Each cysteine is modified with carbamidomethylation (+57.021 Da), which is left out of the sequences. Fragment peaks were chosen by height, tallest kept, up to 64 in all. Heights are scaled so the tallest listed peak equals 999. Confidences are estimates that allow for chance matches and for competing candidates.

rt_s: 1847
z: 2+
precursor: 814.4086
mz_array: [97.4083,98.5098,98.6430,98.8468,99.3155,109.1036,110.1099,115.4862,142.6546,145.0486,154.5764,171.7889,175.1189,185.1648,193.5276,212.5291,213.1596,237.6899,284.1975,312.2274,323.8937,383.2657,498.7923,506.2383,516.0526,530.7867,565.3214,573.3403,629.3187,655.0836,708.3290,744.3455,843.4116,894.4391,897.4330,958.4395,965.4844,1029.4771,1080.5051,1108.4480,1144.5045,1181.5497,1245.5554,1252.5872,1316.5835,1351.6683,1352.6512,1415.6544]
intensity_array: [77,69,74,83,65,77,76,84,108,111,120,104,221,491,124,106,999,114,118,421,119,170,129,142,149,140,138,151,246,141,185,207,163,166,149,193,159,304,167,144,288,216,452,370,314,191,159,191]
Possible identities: {"VIVATDADVDGM(+15.99)HIR": 0.99}
Error: -0.6 ppm; Share of listed intensity explained: 69%; Backbone bonds with an ion: 10 of 14; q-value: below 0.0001; Observed mass: 1626.803 Da
Assigned peaks: 175.1189 is y1, 185.1648 is a2, 213.1596 is b2, 284.1975 is int. IVA, 312.2274 is b3, 383.2657 is b4, 506.2383 is y9-H2O^2, 565.3214 is y5-CH4SO, 629.3187 is y5, 708.3290 is y13^2, 744.3455 is y6, 843.4116 is y7, 894.4391 is y8-CH4SO, 958.4395 is y8, 965.4844 is y9-CH4SO, 1029.4771 is y9, 1080.5051 is y10-CH4SO, 1144.5045 is y10, 1181.5497 is y11-CH4SO, 1245.5554 is y11, 1252.5872 is y12-CH4SO, 1316.5835 is y12, 1415.6544 is y13

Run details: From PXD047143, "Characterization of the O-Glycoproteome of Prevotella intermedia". Sampled organism(s): Prevotella intermedia ATCC 25611 = DSM 20706. Recorded for this sample: strain: ATCC 25611. Enzymatic digestion was performed using trypsin. The measurements were made on Orbitrap Fusion Lumos.